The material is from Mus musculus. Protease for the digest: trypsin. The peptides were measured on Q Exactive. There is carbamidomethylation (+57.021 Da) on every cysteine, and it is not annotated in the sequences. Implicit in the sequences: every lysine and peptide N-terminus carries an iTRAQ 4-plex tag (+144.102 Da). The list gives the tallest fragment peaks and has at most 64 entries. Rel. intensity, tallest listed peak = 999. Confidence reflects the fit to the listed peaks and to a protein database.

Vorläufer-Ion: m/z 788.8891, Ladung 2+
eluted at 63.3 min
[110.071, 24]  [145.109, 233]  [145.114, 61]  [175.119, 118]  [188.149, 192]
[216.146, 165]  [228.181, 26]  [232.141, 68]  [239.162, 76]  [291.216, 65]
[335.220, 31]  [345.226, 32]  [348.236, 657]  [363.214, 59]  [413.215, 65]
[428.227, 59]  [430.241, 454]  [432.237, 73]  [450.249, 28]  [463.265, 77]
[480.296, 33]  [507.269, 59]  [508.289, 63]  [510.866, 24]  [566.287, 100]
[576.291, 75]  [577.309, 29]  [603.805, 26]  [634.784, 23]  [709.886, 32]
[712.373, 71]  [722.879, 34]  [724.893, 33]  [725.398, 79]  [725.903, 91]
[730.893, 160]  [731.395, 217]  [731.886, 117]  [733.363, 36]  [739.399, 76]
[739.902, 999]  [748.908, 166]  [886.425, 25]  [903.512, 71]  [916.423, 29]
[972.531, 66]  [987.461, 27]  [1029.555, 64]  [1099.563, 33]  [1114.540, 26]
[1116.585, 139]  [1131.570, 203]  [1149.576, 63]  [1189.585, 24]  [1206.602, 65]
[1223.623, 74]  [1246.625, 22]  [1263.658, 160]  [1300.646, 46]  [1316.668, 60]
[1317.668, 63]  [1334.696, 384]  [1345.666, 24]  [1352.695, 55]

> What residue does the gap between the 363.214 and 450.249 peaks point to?
Measured gap 87.035 versus residue mass 87.032: a match to serine (S).

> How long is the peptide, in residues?
12 amino acid residues.

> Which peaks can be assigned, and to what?
mz,ion
291.216,y1 +K
348.236,y2 +G
463.265,y3 +D
903.512,y7
216.146,b1 +A
363.214,b2 +F
450.249,b3 +S
507.269,b4 +G
972.531,y8-98
1029.555,y9-98
1116.585,y10-98
1263.658,y11-98
432.237,b3-18
576.291,b5-98
1131.570,b10-98
566.287,b10-98^2
634.784,b11-18^2
188.149,a1
335.220,a2
739.902,p-98^2
145.109,whole tag

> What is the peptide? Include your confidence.
AFSGS(ph)GNRLDGK (99%)

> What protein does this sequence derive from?
Ubiquitin recognition factor in ER-associated degradation protein 1 (Ufd1, P70362), residues 227 to 238.

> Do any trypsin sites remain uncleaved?
Yes: after R8 (1 in all).

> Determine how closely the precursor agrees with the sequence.
theoretical_mz=788.8898; error=-0.9 ppm.

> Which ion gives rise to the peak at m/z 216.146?
The ion b1 gives the peak at m/z 216.146; it corresponds to the first residue (A), charge 1+.